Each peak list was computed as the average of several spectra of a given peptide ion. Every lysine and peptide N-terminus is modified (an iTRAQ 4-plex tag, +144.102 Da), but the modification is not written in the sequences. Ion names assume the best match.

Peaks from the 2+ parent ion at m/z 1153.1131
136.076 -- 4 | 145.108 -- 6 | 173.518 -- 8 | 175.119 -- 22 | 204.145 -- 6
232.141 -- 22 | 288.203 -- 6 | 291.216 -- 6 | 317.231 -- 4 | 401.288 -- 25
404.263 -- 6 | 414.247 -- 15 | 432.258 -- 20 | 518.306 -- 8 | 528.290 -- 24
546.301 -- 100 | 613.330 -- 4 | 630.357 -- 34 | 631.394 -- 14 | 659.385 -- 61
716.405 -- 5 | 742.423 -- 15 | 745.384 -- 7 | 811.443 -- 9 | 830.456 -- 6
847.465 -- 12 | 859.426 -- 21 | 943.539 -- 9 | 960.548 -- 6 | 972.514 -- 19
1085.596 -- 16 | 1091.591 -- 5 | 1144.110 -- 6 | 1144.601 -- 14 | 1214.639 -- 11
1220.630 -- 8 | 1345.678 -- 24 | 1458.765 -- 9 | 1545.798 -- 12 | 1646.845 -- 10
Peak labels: 175.119 [y1 +R] | 288.203 [y2 +L] | 401.288 [y3 +I] | 630.357 [y5 +ND] | 745.384 [y6 +D] | 859.426 [y7 +N] | 972.514 [y8 +I] | 1085.596 [y9 +L] | 1214.639 [y10 +E] | 1345.678 [y11 +M] | 1458.765 [y12 +I] | 1545.798 [y13 +S] | 1646.845 [y14 +T] | 232.141 [b1 +S] | 432.258 [b3 +LS] | 546.301 [b4 +N] | 659.385 [b5 +I] | 847.465 [b7 +TS] | 960.548 [b8 +I] | 1091.591 [b9 +M] | 1220.630 [b10 +E] | 613.330 [y5-NH3] | 414.247 [b3-H2O] | 528.290 [b4-H2O] | 742.423 [b6-H2O] | 204.145 [a1] | 317.231 [a2] | 404.263 [a3] | 518.306 [a4] | 631.394 [a5] | 1144.110 [precursor-H2O 2+] | 1144.601 [precursor-NH3 2+] | 145.108 [whole tag]
First choice: SLSNITSIMELINDNDILR - very strong, 99%
Modifications: only the fixed ones
Formula: C95[13C]3H169N26[15N]O34S
Intensity explained: 92%
Cleavages seen: 16 of 18
Residues whose order the peaks leave open: L2-S3, N15-D16

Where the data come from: This sample is of Plasmodium falciparum origin. Method used for fragmentation: HCD.